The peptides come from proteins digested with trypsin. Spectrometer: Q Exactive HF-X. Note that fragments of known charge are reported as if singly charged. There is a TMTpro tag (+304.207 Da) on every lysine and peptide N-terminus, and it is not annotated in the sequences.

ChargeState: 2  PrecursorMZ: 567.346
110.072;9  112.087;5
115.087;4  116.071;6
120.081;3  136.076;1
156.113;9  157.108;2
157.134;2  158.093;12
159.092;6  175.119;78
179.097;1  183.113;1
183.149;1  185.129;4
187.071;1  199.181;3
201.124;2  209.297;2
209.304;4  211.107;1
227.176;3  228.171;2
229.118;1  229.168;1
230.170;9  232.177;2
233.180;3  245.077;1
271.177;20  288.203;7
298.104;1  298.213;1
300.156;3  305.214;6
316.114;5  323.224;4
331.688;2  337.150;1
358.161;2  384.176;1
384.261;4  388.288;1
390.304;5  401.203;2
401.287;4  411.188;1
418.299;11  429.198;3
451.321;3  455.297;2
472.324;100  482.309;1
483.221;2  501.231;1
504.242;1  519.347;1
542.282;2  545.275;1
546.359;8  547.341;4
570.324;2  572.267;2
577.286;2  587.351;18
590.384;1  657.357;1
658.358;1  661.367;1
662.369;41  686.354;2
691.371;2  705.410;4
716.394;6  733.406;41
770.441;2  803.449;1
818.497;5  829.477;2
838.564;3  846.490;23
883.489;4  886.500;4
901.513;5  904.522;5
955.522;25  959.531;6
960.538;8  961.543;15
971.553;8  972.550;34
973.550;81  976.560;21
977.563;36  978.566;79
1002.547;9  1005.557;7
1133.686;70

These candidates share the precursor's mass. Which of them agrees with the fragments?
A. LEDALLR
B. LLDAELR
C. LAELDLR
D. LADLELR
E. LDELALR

Option A.

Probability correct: 98%
Marked peaks:
175.119	y1
288.203	y2
401.287	y3
472.324	y4
587.351	y5
716.394	y6
418.299	b1
547.341	b2
662.369	b3
733.406	b4
846.490	b5
157.108	y1-H2O
158.093	y1-NH3
271.177	y2-NH3
384.261	y3-NH3
455.297	y4-NH3
570.324	y5-NH3
390.304	a1
519.347	a2
705.410	a4
818.497	a5
1133.686	prec
298.104	int(EDA-H2O)
298.213	int(ALL)
300.156	int(DAL)
316.114	int(EDA)
429.198	int(EDAL)
112.087	Imm-R-NH3
305.214	tag ion